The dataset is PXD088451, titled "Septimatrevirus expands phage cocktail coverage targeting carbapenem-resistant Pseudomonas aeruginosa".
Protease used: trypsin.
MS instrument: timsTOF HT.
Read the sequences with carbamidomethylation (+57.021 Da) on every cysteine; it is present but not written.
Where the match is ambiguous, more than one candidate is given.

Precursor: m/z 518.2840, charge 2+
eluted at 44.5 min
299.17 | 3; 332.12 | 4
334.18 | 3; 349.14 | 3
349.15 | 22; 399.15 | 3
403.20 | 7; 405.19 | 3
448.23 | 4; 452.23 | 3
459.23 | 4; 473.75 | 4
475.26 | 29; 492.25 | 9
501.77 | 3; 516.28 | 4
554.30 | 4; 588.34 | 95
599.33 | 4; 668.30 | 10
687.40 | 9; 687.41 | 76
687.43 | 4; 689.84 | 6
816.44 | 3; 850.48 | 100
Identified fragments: y4 = 475.26 | y5 = 588.34 | y6 = 687.41 | y7 = 850.48 | b3 = 349.15 | b3-NH3 = 332.12
Best candidate: GQYVLSNVR
ID confidence: confident, 99%
Modified residues: none; Formula: C45H74N14O14; Cleavages seen: 4 of 8; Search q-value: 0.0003; Residues the ladder does not order: G1-Q2, S6-R9